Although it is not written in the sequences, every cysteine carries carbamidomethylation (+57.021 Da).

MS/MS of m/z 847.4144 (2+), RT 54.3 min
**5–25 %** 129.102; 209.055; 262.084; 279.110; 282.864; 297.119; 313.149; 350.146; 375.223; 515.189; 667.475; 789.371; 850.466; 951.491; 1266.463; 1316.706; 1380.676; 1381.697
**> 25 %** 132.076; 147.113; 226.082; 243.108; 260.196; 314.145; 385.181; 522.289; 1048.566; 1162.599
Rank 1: NQAAM(ox)NPTNTIFDIK
Confidence in the match: 99%
Calculated monoisotopic mass: 1692.8141 Da; Precursor error: +0.1 ppm; Share of listed intensity explained: 75%; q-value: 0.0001; Organism: Aspergillus brasiliensis; Measured neutral mass: 1692.814 Da; Order not shown by the fragments: N1-Q2, P7-T8, N9-I11
Marked peaks: 129.10: y1-H2O, 147.11: y1, 226.08: b2-NH3, 243.11: b2, 260.20: y2, 262.08: int M(ox)N, 297.12: b3-NH3, 313.15: int NPT, 314.15: b3, 375.22: y3, 385.18: b4, 515.19: b5-NH3, 522.29: y4, 850.47: y7, 1048.57: y9, 1162.60: y10, 1380.68: y12

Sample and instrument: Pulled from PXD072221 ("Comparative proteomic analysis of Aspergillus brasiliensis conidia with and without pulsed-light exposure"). Organism: Aspergillus brasiliensis CBS 101740. Experimental condition: strain: CBS 101740; material: conidia; treatment: untreated control; dose: 0 J/cm2. Enzyme used for proteolysis: trypsin. Data were collected on Q Exactive HF.